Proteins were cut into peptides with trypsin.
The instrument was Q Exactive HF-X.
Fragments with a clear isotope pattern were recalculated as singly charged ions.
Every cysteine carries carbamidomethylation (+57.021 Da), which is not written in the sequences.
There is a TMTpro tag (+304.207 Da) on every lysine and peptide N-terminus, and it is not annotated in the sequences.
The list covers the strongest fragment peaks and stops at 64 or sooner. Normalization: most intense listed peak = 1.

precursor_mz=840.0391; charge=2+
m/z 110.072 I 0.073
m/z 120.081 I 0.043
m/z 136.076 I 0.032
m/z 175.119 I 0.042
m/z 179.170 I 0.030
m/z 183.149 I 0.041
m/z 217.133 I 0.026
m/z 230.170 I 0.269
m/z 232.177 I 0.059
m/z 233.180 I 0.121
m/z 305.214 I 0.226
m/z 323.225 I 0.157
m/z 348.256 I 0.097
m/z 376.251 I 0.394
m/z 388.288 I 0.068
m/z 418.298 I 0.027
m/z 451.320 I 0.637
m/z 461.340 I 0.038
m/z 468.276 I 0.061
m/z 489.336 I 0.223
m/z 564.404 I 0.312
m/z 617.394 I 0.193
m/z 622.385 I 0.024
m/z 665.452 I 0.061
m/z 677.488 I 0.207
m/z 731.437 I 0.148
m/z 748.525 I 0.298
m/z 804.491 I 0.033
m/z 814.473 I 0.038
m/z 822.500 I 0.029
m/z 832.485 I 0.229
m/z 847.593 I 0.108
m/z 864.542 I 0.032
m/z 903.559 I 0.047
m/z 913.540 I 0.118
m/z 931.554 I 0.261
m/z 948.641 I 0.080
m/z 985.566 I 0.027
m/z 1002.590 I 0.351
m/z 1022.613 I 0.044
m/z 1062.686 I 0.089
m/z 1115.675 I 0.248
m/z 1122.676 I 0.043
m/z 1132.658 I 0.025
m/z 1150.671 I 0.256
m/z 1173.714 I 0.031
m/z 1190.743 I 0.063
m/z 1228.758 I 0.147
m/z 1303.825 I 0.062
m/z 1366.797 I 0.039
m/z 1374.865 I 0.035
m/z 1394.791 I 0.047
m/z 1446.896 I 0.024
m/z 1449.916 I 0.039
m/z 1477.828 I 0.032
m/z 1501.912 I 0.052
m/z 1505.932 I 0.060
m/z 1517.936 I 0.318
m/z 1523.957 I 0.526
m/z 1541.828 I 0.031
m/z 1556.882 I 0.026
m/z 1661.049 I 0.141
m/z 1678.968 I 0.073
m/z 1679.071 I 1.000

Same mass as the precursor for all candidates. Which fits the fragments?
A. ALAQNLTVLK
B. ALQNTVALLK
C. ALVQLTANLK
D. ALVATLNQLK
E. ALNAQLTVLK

Select B (ALQNTVALLK).

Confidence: near certain
What each peak is: precursor = 1679.07, y1 = 451.32, b1 = 376.25, b7 = 1002.59, y2 = 564.40, y4 = 748.53, b6 = 931.55, b8 = 1115.68, b5 = 832.49, tag ion = 305.21, b2 = 489.34, y3 = 677.49, b3 = 617.39, b4 = 731.44, b9 = 1228.76, b6-H2O = 913.54, y5 = 847.59, a1 = 348.26, y7 = 1062.69, y6 = 948.64, y8 = 1190.74, y9 = 1303.83, a6 = 903.56, a2 = 461.34, b5-H2O = 814.47, a5 = 804.49, y8-NH3 = 1173.71, b7-NH3 = 985.57